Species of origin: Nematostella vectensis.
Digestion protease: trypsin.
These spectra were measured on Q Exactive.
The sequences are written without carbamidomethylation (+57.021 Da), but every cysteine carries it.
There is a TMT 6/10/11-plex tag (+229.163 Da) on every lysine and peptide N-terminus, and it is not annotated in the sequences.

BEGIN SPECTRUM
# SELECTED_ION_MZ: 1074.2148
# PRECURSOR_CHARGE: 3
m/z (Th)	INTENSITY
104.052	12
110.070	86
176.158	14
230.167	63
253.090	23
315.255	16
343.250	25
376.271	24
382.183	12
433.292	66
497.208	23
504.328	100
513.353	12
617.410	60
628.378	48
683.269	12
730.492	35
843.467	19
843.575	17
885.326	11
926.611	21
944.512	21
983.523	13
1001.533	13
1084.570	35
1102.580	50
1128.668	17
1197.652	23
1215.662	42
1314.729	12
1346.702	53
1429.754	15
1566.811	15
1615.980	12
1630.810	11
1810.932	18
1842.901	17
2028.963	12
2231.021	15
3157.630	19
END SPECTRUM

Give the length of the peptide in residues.
26 amino acid residues.

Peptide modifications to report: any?
Yes, the following: oxidation on M20.

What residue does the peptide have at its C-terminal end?
It is lysine (K).

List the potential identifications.
IGLDTNTGTLMPFHDADSDM(+15.99)LLIAGK, confident, 99%

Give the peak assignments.
376.271 = y1, 433.292 = y2, 504.328 = y3, 617.410 = y4, 730.492 = y5, 843.575 = y6, 1630.810 = y13, 343.250 = b1, 513.353 = b3, 628.378 = b4, 843.467 = b6, 944.512 = b7, 1001.533 = b8, 1102.580 = b9, 1215.662 = b10, 1346.702 = b11, 1842.901 = b15, 2028.963 = b17, 2231.021 = b19, 926.611 = y7-64, 1128.668 = y9-64, 1314.729 = y11-64, 1429.754 = y12-64, 1566.811 = y13-64, 1810.932 = y15-64, 983.523 = b8-18, 1084.570 = b9-18, 1197.652 = b10-18, 315.255 = a1, 253.090 = int. HD, 382.183 = int. PFH, 497.208 = int. PFHD, 683.269 = int. PFHDAD, 104.052 = imm M, 110.070 = imm H, 230.167 = cleaved tag